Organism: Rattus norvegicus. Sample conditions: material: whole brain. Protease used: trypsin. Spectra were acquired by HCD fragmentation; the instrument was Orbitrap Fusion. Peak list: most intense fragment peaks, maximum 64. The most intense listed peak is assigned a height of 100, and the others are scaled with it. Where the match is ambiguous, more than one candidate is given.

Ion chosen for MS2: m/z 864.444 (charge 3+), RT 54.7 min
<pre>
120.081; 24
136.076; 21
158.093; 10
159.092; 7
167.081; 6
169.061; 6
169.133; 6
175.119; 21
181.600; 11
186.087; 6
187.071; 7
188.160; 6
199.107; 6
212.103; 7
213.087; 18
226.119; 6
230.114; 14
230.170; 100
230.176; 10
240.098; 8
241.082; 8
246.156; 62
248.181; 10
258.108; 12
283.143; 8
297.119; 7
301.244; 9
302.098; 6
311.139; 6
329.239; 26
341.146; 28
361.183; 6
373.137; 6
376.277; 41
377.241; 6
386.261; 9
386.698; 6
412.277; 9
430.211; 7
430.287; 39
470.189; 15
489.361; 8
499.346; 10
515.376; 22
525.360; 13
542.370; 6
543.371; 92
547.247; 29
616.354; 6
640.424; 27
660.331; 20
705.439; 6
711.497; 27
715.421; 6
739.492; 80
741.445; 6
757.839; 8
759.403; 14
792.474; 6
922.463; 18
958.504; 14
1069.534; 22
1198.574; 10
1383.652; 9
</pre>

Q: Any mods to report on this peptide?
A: Yes, the peptide is modified: a TMT 6/10/11-plex tag on the N-terminus.

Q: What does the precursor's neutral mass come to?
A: 2590.310 Da. Working: subtract the proton mass 1.00728 from the m/z, then multiply by 3.

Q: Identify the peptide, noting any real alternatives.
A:
1) [TMT6plex]-VTLPVPDQEGQEFYVLGEDAR - 99%

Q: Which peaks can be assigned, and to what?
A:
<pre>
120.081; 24 imm F
136.076; 21 imm Y
158.093; 10 y1-NH3
159.092; 7 unknown
167.081; 6 unknown
169.061; 6 int. EG-H2O
169.133; 6 unknown
175.119; 21 y1
181.600; 11 unknown
186.087; 6 int. GQ
187.071; 7 int. EG
188.160; 6 unknown
199.107; 6 unknown
212.103; 7 unknown
213.087; 18 int. PD
226.119; 6 unknown
230.114; 14 int. QE-CO
230.170; 100 tag ion
230.176; 10 unknown
240.098; 8 int. QE-H2O
241.082; 8 unknown
246.156; 62 y2
248.181; 10 unknown
258.108; 12 int. QE
283.143; 8 int. FY-CO
297.119; 7 unknown
301.244; 9 a1
302.098; 6 int. GED
311.139; 6 int. FY
329.239; 26 b1
341.146; 28 int. PDQ
361.183; 6 y3
373.137; 6 int. DQE
376.277; 41 unknown
377.241; 6 unknown
386.261; 9 unknown
386.698; 6 unknown
412.277; 9 b2-H2O
430.211; 7 unknown
430.287; 39 b2
470.189; 15 int. PDQE
489.361; 8 unknown
499.346; 10 unknown
515.376; 22 a3
525.360; 13 b3-H2O
542.370; 6 unknown
543.371; 92 b3
547.247; 29 y5
616.354; 6 unknown
640.424; 27 b4
660.331; 20 y6
705.439; 6 unknown
711.497; 27 a5
715.421; 6 unknown
739.492; 80 b5
741.445; 6 unknown
757.839; 8 unknown
759.403; 14 y7
792.474; 6 unknown
922.463; 18 y8
958.504; 14 unknown
1069.534; 22 y9
1198.574; 10 y10
1383.652; 9 y12
</pre>